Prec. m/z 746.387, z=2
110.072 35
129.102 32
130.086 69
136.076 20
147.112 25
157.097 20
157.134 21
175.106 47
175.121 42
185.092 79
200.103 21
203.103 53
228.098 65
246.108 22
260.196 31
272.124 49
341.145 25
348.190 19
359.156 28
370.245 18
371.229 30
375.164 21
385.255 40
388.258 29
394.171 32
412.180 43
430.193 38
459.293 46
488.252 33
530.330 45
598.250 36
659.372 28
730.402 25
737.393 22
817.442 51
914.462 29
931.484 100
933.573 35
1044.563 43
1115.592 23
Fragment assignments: y1 = 147.112, y2 = 260.196, y3 = 388.258, y4 = 459.293, y5 = 530.330, y6 = 659.372, y7 = 730.402, y8 = 817.442, y9 = 931.484, y10 = 1044.563, y11 = 1115.592, b2 = 203.103, y1-H2O = 129.102, y1-NH3 = 130.086, y3-H2O = 370.245, y3-NH3 = 371.229, y9-NH3 = 914.462, b2-H2O = 185.092, b3-H2O = 272.124, b4-H2O = 359.156, b5-H2O = 430.193, a2 = 175.106, precursor-H2O^2 = 737.393, int(AQ) = 200.103, int(SSA-H2O) = 228.098, int(SSA) = 246.108
Putative peptide: TTSSAINSAEAAQLK [0.99]
Mods: none
Molecular formula: C61H106N18O25
Calculated monoisotopic mass: 1490.7577 Da
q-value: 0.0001
Organism: Neurospora crassa

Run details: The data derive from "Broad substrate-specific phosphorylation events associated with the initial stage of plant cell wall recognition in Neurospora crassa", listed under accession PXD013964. Organism of origin: Neurospora crassa. Sample details: strain: FGSC 2489; genotype: wild type; medium: Vogel's salts, pre-grown on 2% sucrose; treatment: glucomannodextrins; dose: 2 mM; time: 2 minute. Proteins were subjected to digestion with trypsin. Mass spectrometer used: Q Exactive.